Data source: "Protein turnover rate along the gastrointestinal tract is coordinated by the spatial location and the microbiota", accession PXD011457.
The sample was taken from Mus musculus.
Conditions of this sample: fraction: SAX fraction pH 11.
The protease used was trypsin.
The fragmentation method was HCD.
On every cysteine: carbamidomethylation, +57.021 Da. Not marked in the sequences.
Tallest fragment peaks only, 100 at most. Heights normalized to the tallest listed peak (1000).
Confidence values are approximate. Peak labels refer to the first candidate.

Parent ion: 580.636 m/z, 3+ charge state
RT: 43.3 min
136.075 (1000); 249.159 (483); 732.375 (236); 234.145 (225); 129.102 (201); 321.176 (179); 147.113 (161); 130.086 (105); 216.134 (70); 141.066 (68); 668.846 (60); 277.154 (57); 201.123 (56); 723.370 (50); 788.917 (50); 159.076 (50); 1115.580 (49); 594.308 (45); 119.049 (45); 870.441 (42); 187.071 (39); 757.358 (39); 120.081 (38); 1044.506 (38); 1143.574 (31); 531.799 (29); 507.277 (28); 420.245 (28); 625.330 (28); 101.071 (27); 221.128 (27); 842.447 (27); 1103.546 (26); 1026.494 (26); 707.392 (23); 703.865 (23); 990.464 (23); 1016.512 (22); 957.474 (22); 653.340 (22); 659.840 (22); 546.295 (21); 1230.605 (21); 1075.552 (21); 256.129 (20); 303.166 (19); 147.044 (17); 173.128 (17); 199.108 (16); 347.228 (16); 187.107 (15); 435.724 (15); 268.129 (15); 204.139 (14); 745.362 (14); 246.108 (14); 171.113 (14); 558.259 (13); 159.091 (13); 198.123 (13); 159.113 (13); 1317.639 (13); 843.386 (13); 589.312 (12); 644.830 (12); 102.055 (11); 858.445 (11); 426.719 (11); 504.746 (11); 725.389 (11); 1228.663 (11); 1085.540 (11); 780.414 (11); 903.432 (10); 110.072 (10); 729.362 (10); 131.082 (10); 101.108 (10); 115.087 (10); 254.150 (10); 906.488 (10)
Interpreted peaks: 147.113 [y1], 234.145 [y2], 321.176 [y3], 420.245 [y4], 507.277 [y5], 594.308 [y6], 707.392 [y7], 906.488 [y9], 531.799 [y10^2+], 589.312 [y11^2+], 653.340 [y12^2+], 703.865 [y13^2+], 732.375 [y14^2+], 788.917 [y15^2+], 277.154 [b2], 129.102 [y1-H2O], 130.086 [y1-NH3], 216.134 [y2-H2O], 303.166 [y3-H2O], 644.830 [y12-NH3^2+], 723.370 [y14-H2O^2+], 745.362 [b14-NH3^2+], 249.159 [a2], 131.082 [int. GT-CO], 141.066 [int. GT-H2O], 159.076 [int. GT], 159.113 [int. SV-CO], 171.113 [int. LG], 173.128 [int. LS-CO], 187.107 [int. SV], 201.123 [int. LS], 101.071 [imm. Q], 101.108 [imm. K], 136.075 [imm. Y]
Proposed peptide: YLGTQDRAQLSSVSSK
Estimated probability: 99%
Modifications: none
Formula: C73H122N22O27
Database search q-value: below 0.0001
Protein: Zinc finger CCCH-type antiviral protein 1 (Zc3hav1, Q3UPF5)
Neutral mass: 1738.886 Da